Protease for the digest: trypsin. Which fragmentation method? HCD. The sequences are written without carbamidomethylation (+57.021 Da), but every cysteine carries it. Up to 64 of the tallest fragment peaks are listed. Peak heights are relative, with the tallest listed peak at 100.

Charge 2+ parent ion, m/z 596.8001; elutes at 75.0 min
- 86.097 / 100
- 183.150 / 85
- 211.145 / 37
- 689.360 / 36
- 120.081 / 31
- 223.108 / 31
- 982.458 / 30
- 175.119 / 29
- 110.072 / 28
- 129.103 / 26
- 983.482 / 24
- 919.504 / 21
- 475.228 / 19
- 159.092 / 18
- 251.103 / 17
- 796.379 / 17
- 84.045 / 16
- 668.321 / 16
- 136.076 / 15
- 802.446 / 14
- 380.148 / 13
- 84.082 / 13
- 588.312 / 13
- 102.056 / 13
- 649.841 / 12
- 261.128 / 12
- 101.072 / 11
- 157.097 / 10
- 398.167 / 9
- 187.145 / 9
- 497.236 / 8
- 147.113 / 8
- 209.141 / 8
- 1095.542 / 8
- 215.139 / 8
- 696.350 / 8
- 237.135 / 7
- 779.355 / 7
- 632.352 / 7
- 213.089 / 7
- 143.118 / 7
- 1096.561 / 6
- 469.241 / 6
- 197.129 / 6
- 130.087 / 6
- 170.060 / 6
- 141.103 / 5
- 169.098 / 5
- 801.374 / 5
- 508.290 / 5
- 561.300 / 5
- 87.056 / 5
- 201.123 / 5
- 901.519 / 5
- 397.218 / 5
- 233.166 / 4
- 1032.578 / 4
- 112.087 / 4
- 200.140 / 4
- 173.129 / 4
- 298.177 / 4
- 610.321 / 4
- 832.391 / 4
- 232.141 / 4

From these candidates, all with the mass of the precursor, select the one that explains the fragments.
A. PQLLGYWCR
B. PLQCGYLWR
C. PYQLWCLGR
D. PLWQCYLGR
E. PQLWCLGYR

D, that is, PLWQCYLGR. In terms of matched b and y ions, the counts are 2 for A, 5 for B, 4 for C, 8 for D and 4 for E.

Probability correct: 99%
Labelled peaks:
  86.097 immonium L/I
  183.150 a2
  211.145 b2
  982.458 y7
  175.119 y1
  159.092 immonium W
  796.379 y6
  84.045 immonium Q-NH3
  668.321 y5
  136.076 immonium Y
  101.072 immonium Q
  1095.542 y8
  779.355 y6-NH3
  508.290 y4
  112.087 immonium R-NH3
  232.141 y2